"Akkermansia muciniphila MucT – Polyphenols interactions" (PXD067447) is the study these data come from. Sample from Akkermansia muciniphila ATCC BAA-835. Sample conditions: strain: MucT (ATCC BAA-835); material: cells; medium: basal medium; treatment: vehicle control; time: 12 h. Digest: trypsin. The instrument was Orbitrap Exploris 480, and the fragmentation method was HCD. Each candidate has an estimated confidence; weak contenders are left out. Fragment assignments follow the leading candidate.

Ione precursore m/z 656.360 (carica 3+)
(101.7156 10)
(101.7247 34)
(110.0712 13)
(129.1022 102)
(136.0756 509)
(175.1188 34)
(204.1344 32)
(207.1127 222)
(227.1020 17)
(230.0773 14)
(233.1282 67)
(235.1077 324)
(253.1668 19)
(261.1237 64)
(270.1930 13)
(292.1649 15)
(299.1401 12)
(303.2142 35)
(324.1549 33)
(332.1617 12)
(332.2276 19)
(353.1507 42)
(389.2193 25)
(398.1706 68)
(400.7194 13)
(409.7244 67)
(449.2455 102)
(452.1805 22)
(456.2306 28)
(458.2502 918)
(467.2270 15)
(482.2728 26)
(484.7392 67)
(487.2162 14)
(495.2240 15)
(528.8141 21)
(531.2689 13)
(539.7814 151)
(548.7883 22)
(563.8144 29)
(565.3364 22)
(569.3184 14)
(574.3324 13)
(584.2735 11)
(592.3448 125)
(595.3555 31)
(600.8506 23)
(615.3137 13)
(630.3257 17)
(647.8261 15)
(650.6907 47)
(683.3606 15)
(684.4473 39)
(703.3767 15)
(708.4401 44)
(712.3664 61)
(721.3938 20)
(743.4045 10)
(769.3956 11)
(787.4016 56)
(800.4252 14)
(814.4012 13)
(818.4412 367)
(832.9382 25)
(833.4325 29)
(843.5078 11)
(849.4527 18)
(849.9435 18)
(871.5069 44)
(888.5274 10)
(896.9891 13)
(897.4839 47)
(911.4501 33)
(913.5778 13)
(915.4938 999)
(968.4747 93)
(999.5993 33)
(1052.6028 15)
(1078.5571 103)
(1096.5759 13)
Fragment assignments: imm H (110.07) | imm Y (136.08) | y1 (175.12) | b4-NH3²⁺ (233.13) | b2-NH3 (253.17) | b2 (270.19) | y2 (303.21) | y7²⁺ (456.23) | b4 (482.27) | y8²⁺ (484.74) | b9²⁺ (528.81) | y9-H2O²⁺ (539.78) | y9²⁺ (548.79) | y4 (569.32) | b5 (595.36) | y10²⁺ (630.33) | prec-NH3³⁺ (650.69) | y5 (683.36) | b6 (708.44) | y12²⁺ (743.40) | y6 (814.40) | b14²⁺ (832.94) | b14²⁺ M+1 (833.43) | a7 (843.51) | y14²⁺ (849.45) | b7 (871.51) | b15²⁺ (896.99) | y7 (911.45) | y8 (968.47) | b8 (999.60) | y9-H2O (1078.56) | y9 (1096.58)
Interpretation: LRPDLIYKGPMNHEKR
Reliability: 0.99
Mods: none
Matched intensity: 28%
Bonds covered: 12 of 15
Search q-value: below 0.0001
Neutral mass: 1966.058 Da
Residues the ladder does not order: L1-R2, P3-D4, H13-E14
Likely interfering peptide: AYYPPEPYKGK (2+, m/z 656.83): y2 (204.13) | b2 (235.11) | y3 (332.23) | b3 (398.17) | b4 (495.22) | y5 (592.34) | y6 (721.39) | y7 (818.44) | y8 (915.49)